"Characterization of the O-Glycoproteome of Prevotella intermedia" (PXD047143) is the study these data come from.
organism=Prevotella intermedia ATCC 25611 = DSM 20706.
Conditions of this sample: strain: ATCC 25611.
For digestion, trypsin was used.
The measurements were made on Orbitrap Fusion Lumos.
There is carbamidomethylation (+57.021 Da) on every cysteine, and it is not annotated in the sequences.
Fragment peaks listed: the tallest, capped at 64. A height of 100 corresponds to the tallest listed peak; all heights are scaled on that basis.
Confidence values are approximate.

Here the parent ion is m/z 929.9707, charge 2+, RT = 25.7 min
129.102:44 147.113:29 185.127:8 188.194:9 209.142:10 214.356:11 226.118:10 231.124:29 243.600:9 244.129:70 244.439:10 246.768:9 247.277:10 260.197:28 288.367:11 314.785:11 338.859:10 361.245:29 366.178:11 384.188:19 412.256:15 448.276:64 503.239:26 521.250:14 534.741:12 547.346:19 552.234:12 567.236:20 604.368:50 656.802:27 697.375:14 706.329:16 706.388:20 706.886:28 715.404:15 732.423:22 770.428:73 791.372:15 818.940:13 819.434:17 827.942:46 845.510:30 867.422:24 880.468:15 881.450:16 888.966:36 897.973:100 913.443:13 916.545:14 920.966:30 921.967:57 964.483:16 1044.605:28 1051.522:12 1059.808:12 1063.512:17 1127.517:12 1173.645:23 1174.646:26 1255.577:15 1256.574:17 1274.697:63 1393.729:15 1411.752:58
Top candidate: GM[Oxidation]N[Deamidated]KHTEQALQGVSTLK (confidence 0.99)
Elemental formula: C77H131N23O28S; Theoretical neutral mass: 1857.9255 Da; Precursor error: +0.7 ppm; Intensity explained: 73%; Neutral mass: 1857.927 Da; Order not shown by the fragments: G1-M2
Peak annotations: 129.102 y1-H2O; 147.113 y1; 185.127 int(AL); 244.129 int(N[Deamidated]K); 260.197 y2; 361.245 y3; 384.188 b4-CH4SO; 448.276 y4; 521.250 b5-CH4SO; 547.346 y5; 567.236 b5-H2O; 604.368 y6; 656.802 b12^2+; 697.375 y13-H2O^2+; 706.329 b13^2+; 706.388 y13^2+; 706.886 y13^2+ M+1; 715.404 y7-NH3; 732.423 y7; 770.428 y14^2+; 791.372 b15-H2O^2+; 818.940 y15-H2O^2+; 819.434 y15-NH3^2+; 827.942 y15^2+; 845.510 y8; 897.973 precursor-CH4SO^2+; 916.545 y9; 920.966 precursor-H2O^2+; 1044.605 y10; 1063.512 b10-CH4SO; 1127.517 b10; 1173.645 y11; 1174.646 y11 M+1; 1255.577 b11; 1256.574 b11 M+1; 1274.697 y12; 1411.752 y13